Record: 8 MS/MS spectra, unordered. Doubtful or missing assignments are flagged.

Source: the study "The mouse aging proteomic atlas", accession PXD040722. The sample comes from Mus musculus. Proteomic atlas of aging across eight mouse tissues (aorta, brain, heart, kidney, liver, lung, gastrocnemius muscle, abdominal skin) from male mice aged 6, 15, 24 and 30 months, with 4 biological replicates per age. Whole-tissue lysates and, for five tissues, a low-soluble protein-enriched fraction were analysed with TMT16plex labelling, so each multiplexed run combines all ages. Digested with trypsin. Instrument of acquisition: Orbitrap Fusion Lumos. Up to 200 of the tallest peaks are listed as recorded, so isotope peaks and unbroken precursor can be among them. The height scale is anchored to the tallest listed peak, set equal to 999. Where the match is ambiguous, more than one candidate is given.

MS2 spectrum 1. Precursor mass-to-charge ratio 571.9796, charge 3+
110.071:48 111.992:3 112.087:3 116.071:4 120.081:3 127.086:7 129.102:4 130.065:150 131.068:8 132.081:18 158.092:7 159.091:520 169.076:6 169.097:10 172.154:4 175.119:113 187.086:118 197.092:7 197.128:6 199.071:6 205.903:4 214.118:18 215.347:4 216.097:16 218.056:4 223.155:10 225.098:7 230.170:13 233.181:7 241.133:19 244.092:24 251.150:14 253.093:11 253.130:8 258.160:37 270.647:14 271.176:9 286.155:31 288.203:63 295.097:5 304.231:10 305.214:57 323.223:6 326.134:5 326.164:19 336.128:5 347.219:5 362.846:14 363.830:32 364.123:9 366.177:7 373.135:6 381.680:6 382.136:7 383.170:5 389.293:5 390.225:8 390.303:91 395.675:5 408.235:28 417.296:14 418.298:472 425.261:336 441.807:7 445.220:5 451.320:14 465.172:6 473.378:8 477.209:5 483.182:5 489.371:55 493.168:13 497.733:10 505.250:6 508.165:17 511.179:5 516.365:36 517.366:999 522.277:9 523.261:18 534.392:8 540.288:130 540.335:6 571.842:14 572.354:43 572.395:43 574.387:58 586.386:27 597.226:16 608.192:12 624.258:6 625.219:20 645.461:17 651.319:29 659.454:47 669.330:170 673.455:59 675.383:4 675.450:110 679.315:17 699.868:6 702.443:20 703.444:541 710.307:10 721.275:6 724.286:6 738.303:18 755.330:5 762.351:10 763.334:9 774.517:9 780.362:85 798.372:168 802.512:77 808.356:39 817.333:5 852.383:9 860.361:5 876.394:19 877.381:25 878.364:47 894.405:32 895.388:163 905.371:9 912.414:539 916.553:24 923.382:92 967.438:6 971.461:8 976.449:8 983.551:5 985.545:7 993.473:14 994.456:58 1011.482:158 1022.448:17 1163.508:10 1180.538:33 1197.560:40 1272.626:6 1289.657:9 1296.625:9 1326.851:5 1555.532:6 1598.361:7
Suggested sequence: [+304.2071]-LVWVNEEDHLR (almost certain)
Formula: C71[13C]7H121N19[15N]2O22
Error: -0.1 ppm
Species: Mus musculus
Ions assigned: 110.071 [immonium H], 112.087 [immonium R-NH3], 158.092 [y1-NH3], 159.091 [immonium W], 175.119 [y1], 214.118 [VN internal], 216.097 [NE-CO internal], 223.155 [HL-CO internal], 225.098 [DH-CO internal], 244.092 [NE internal], 251.150 [HL internal], 253.093 [DH internal], 258.160 [VW-CO internal], 270.647 [y4^2+], 271.176 [y2-NH3], 286.155 [VW internal], 288.203 [y2], 305.214 [whole tag], 326.164 [y5-H2O^2+], 364.123 [EDH-H2O internal], 366.177 [DHL internal], 373.135 [NEE internal], 382.136 [EDH internal], 390.303 [a1], 408.235 [y3-NH3], 418.298 [b1], 425.261 [y3], 489.371 [a2], 497.733 [y8-NH3^2+], 511.179 [EEDH internal], 517.366 [b2], 522.277 [y4-H2O], 523.261 [y4-NH3], 540.288 [y4], 651.319 [y5-H2O], 669.330 [y5], 675.450 [a3], 703.444 [b3], 774.517 [a4], 780.362 [y6-H2O], 798.372 [y6], 802.512 [b4], 894.405 [y7-H2O], 895.388 [y7-NH3], 912.414 [y7], 916.553 [b5], 993.473 [y8-H2O], 994.456 [y8-NH3], 1011.482 [y8], 1180.538 [y9-NH3], 1197.560 [y9], 1289.657 [b8], 1296.625 [y10]

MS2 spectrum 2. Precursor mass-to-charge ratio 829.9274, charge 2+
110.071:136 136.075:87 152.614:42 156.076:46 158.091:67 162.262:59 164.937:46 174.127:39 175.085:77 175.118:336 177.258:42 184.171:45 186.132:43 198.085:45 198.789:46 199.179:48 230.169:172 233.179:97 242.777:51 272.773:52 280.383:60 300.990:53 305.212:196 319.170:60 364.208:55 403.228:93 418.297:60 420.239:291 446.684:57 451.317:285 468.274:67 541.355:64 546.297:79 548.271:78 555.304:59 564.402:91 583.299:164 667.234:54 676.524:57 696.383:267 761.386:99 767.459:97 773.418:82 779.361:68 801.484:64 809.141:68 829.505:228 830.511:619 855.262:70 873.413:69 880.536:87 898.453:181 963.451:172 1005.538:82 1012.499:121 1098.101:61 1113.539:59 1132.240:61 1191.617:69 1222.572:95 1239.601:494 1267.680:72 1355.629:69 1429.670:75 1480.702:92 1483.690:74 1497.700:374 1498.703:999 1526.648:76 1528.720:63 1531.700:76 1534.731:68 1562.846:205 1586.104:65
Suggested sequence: [+304.2071]-DYIW[+15.9949]NTLNSGR (highly likely)
Formula: C67[13C]7H112N18[15N]2O23
Error: +1.1 ppm
Species: Mus musculus
Ions assigned: 136.075 [immonium Y], 158.091 [y1-NH3], 175.118 [y1], 305.212 [whole tag], 319.170 [y3], 420.239 [b1], 546.297 [y5], 555.304 [a2], 583.299 [b2], 696.383 [b3], 761.386 [y7], 898.453 [b4], 963.451 [y8], 1012.499 [b5], 1113.539 [b6], 1222.572 [y10-NH3], 1239.601 [y10]

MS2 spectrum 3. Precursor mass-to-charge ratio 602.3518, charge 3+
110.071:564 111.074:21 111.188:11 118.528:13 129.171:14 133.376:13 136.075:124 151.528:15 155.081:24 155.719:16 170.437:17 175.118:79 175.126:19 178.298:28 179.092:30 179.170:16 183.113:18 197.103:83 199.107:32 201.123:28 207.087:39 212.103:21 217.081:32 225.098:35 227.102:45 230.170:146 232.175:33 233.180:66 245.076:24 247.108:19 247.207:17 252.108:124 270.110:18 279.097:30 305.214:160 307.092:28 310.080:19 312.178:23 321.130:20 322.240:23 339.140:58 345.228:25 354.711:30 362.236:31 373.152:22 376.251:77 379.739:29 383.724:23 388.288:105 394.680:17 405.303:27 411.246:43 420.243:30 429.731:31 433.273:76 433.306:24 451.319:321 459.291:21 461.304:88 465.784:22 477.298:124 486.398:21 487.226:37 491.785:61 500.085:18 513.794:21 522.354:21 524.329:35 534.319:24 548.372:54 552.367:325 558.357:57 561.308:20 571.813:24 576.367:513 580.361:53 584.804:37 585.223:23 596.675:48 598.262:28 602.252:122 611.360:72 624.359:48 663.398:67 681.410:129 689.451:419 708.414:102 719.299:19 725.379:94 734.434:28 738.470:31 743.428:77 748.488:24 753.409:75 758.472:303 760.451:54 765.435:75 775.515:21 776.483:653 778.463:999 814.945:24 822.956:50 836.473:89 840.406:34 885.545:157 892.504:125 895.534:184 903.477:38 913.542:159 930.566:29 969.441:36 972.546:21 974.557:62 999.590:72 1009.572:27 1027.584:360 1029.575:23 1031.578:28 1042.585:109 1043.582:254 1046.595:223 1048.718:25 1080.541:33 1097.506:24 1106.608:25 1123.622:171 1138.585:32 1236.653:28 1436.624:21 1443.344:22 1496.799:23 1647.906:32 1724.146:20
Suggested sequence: [+304.2071]-ATVISHNPETK[+304.2071] (almost certain)
Formula: C67[13C]14H135N17[15N]4O24
Error: -0.2 ppm
Ions assigned: 110.071 [immonium H], 111.074 [immonium H M+1], 183.113 [TV-H2O internal], 197.103 [SH-CO internal], 199.107 [PE-CO internal], 201.123 [TV internal], 207.087 [SH-H2O internal], 212.103 [NP internal], 225.098 [SH internal], 227.102 [PE internal], 252.108 [HN internal], 305.214 [whole tag], 321.130 [SHN-H2O internal], 339.140 [SHN internal], 376.251 [b1], 433.306 [y1-H2O], 451.319 [y1], 459.291 [b2-H2O], 477.298 [b2], 548.372 [a3], 552.367 [y2], 558.357 [b3-H2O], 576.367 [b3], 596.675 [prec-NH3^3+], 663.398 [y3-H2O], 681.410 [y3], 689.451 [b4], 748.488 [a5], 758.472 [b5-H2O], 760.451 [y4-H2O], 776.483 [b5], 778.463 [y4], 885.545 [a6], 892.504 [y5], 895.534 [b6-H2O], 913.542 [b6], 999.590 [a7], 1009.572 [b7-H2O], 1027.584 [b7], 1236.653 [b9-NH3]

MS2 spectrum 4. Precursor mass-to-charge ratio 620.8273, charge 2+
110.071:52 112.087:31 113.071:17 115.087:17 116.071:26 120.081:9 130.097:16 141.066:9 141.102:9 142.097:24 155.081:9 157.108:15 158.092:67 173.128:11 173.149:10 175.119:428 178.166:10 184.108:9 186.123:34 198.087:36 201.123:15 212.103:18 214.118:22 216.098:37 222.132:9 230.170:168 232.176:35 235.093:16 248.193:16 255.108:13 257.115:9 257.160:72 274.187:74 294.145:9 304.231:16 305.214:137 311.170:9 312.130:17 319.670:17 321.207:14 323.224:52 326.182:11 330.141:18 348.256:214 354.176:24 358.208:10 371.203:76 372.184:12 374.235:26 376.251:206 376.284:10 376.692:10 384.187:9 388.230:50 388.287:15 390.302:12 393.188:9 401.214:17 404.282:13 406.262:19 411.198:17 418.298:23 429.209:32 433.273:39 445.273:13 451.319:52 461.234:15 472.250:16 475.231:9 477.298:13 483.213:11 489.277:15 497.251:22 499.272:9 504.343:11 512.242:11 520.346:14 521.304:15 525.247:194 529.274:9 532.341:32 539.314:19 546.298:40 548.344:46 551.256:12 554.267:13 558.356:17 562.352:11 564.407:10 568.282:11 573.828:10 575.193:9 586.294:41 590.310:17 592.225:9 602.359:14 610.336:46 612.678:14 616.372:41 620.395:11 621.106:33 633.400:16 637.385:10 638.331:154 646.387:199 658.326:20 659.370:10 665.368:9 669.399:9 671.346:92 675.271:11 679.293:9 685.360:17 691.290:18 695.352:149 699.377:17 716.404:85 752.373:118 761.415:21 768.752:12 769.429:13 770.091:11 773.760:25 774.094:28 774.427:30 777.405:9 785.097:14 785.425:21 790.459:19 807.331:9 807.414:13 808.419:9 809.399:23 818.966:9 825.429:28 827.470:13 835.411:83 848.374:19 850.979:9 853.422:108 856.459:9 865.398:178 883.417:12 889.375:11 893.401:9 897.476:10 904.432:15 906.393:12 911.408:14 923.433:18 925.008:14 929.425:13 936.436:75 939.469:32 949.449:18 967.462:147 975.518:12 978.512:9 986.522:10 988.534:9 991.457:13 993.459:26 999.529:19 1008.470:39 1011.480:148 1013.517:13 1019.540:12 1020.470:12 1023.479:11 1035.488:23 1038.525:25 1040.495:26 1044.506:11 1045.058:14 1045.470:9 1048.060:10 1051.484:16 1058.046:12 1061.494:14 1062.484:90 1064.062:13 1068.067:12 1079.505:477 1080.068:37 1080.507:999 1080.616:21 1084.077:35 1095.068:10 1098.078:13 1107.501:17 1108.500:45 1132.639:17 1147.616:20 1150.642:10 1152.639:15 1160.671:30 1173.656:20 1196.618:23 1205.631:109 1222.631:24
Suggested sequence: [+304.2071]-AC[+45.9877]IGGTNVR (highly likely)
Ions assigned: 112.087 [immonium R-NH3], 157.108 [y1-H2O], 158.092 [y1-NH3], 175.119 [y1], 198.087 [GGT-H2O internal], 216.098 [GGT internal], 257.160 [y2-NH3], 274.187 [y2], 305.214 [whole tag], 330.141 [GGTN internal], 348.256 [a1], 371.203 [y3-NH3], 372.184 [GTNV internal], 376.251 [b1], 388.230 [y3], 472.250 [y4-NH3], 489.277 [y4], 497.251 [a2], 525.247 [b2], 529.274 [y5-NH3], 546.298 [y5], 586.294 [y6-NH3], 610.336 [a3], 638.331 [b3], 695.352 [b4], 699.377 [y7-NH3], 716.404 [y7], 752.373 [b5], 825.429 [a6], 835.411 [b6-H2O], 848.374 [y8-NH3], 853.422 [b6], 865.398 [y8], 939.469 [a7], 949.449 [b7-H2O], 967.462 [b7]

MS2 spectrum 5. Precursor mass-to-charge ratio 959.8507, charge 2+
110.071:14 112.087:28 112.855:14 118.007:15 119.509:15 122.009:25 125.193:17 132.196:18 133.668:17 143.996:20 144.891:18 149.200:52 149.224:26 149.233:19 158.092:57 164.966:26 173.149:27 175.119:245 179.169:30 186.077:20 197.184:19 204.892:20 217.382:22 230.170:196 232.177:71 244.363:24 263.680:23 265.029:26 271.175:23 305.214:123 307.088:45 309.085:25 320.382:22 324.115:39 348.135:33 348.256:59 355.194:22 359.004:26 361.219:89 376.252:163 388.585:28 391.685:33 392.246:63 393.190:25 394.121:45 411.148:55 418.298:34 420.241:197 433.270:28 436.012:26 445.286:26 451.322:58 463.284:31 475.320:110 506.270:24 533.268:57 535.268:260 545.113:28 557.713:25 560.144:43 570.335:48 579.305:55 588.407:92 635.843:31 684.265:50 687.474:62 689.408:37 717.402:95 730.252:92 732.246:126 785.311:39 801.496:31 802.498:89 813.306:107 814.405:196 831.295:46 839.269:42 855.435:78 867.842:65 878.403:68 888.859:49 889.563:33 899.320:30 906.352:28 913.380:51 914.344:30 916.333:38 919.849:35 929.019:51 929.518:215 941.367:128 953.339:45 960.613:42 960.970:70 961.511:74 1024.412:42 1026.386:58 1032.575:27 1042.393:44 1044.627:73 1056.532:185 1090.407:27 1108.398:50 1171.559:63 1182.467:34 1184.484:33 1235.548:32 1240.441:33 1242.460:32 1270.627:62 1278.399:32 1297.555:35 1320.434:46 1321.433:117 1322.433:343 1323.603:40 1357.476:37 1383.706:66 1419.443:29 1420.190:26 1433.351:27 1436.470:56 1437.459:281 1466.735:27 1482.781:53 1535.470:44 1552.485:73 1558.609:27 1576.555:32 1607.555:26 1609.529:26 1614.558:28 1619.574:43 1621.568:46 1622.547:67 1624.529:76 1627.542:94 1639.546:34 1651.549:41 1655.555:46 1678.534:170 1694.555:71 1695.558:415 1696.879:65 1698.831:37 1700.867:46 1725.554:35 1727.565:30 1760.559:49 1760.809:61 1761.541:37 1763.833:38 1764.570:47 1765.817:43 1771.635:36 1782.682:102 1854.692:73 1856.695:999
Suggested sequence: [+304.2071]-DDC[+45.9877]EQM[+15.9949]TGLC[+45.9877]SC[+45.9877]R (highly likely)
Species: Mus musculus
Ions assigned: 112.087 [immonium R-NH3], 158.092 [y1-NH3], 175.119 [y1], 305.214 [whole tag], 307.088 [y2-NH3], 324.115 [y2], 392.246 [a1], 394.121 [y3-NH3], 411.148 [y3], 420.241 [b1], 535.268 [b2], 560.144 [y4], 684.265 [b3], 730.252 [y6], 785.311 [a4], 813.306 [b4], 831.295 [y7], 941.367 [b5], 1042.393 [y9-CH4SO], 1182.467 [b8-CH4SO], 1320.434 [y11-CH4SO], 1727.565 [b12-NH3]

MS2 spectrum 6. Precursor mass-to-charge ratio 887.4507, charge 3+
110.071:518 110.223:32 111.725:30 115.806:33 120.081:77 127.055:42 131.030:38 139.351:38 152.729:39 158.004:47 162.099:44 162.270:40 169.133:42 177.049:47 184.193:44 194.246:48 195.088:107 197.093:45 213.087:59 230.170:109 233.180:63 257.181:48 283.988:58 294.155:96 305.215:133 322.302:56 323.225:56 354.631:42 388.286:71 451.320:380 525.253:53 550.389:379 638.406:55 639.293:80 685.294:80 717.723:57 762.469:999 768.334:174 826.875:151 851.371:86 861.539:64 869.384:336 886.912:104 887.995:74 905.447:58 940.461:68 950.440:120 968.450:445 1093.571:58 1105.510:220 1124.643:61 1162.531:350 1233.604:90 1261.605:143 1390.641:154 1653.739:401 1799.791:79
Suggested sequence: [+304.2071]-C[+45.9877]ANETVHGVEFDFVPDVK[+304.2071] (highly likely)
Species: Mus musculus
Ions assigned: 110.071 [immonium H], 120.081 [immonium F], 195.088 [HG internal], 213.087 [PD internal], 294.155 [VHG internal], 305.215 [whole tag], 451.320 [y1], 525.253 [b2], 550.389 [y2], 639.293 [b3], 762.469 [y4], 768.334 [b4], 826.875 [b12^2+], 851.371 [b5-H2O], 861.539 [y5], 869.384 [b5], 940.461 [a6], 950.440 [b6-H2O], 968.450 [b6], 1105.510 [b7], 1162.531 [b8], 1233.604 [a9], 1261.605 [b9], 1390.641 [b10], 1799.791 [b13]

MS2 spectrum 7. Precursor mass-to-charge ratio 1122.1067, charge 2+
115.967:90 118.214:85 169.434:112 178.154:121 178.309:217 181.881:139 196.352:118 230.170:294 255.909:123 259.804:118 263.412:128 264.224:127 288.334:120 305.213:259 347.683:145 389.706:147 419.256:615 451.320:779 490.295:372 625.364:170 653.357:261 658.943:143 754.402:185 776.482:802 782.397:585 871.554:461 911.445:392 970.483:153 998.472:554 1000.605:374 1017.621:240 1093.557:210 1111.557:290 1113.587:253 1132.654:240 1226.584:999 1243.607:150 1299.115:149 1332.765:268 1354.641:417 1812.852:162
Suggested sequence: [+304.2071]-NAYEESLDQLE[-18.0106]TLK[+304.2071] (about even) / [+304.2071]-NAYEESLDQLET[-18.0106]LK[+304.2071] (less likely)
The fragments leave the site open.
Ions assigned (best match): 305.213 [whole tag], 419.256 [b1], 451.320 [y1], 490.295 [b2], 625.364 [a3], 653.357 [b3], 754.402 [a4], 776.482 [y4], 782.397 [b4], 871.554 [y5-H2O], 911.445 [b5], 970.483 [a6], 998.472 [b6], 1000.605 [y6-NH3], 1017.621 [y6], 1111.557 [b7], 1113.587 [prec-NH3^2+], 1132.654 [y7], 1226.584 [b8], 1332.765 [y9], 1354.641 [b9]

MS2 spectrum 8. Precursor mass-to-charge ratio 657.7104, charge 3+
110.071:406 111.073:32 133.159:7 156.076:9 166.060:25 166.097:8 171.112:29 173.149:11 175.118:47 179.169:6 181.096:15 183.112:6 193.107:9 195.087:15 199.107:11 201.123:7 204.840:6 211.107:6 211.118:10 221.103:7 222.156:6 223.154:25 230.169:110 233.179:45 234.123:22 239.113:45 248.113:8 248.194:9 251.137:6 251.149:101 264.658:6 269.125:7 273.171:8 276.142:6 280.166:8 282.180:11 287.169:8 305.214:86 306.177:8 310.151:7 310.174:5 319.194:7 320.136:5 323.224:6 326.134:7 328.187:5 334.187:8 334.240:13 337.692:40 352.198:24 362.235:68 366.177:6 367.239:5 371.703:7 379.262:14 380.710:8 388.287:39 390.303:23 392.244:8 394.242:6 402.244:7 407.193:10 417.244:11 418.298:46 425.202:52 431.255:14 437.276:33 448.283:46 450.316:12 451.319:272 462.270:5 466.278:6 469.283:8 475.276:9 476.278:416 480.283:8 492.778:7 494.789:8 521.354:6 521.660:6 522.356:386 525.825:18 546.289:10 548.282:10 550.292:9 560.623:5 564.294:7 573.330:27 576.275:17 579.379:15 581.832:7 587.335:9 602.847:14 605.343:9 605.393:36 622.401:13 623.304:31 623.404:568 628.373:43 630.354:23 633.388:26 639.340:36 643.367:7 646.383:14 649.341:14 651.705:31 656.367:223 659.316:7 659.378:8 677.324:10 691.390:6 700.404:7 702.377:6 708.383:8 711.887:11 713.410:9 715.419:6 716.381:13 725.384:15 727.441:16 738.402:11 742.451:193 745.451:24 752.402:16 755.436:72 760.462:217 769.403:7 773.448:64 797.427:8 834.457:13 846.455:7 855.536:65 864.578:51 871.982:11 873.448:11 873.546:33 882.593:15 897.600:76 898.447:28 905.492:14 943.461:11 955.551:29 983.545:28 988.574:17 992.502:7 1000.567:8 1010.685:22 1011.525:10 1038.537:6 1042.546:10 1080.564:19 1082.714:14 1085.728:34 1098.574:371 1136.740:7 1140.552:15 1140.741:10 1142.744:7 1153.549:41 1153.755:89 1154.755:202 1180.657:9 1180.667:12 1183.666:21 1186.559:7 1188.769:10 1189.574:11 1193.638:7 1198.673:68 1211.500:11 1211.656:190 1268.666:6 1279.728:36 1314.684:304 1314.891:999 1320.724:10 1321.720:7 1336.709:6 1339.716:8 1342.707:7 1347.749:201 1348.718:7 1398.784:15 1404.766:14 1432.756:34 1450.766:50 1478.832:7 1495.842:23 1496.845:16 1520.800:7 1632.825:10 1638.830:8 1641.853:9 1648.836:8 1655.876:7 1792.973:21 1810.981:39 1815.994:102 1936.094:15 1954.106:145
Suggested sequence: [+304.2071]-GNPTVE[-18.0106]VDLHTAK[+304.2071] (highly likely)
Formula: C75[13C]14H145N19[15N]4O26
Error: +0.6 ppm
Species: Mus musculus
Ions assigned: 110.071 [immonium H], 111.073 [immonium H M+1], 171.112 [PT-CO internal], 181.096 [PT-H2O internal], 183.112 [VE[-18.0106]-CO internal], 199.107 [PT internal], 201.123 [TV internal], 211.107 [VE[-18.0106] internal], 211.118 [HT-CO internal], 221.103 [HT-H2O internal], 223.154 [LH-CO internal], 239.113 [HT internal], 251.149 [LH internal], 305.214 [whole tag], 310.151 [HTA internal], 310.174 [VE[-18.0106]V internal], 326.134 [E[-18.0106]VD internal], 328.187 [VDL internal], 334.187 [LHT-H2O internal], 334.240 [a1], 352.198 [LHT internal], 362.235 [b1], 366.177 [DLH internal], 425.202 [VE[-18.0106]VD internal], 437.276 [y5^2+], 448.283 [a2], 451.319 [y1], 476.278 [b2], 494.789 [y6^2+], 522.356 [y2], 573.330 [b3], 605.393 [y3-H2O], 623.304 [PTVE[-18.0106]VD internal], 623.404 [y3], 651.705 [prec-H2O^3+], 691.390 [y10-NH3^2+], 716.381 [b11-H2O^2+], 725.384 [b11^2+], 742.451 [y4-H2O], 745.451 [a5], 755.436 [b5-H2O], 760.462 [y4], 773.448 [b5], 855.536 [y5-H2O], 873.546 [y5], 955.551 [a7], 983.545 [b7], 988.574 [y6], 1080.564 [b8-H2O], 1098.574 [b8], 1180.667 [y8-H2O], 1183.666 [a9], 1193.638 [b9-H2O], 1198.673 [y8], 1211.656 [b9], 1279.728 [y9-H2O], 1320.724 [a10], 1321.720 [a10 M+1], 1348.718 [b10], 1398.784 [y10], 1495.842 [y11], 1496.845 [y11 M+1], 1520.800 [b12]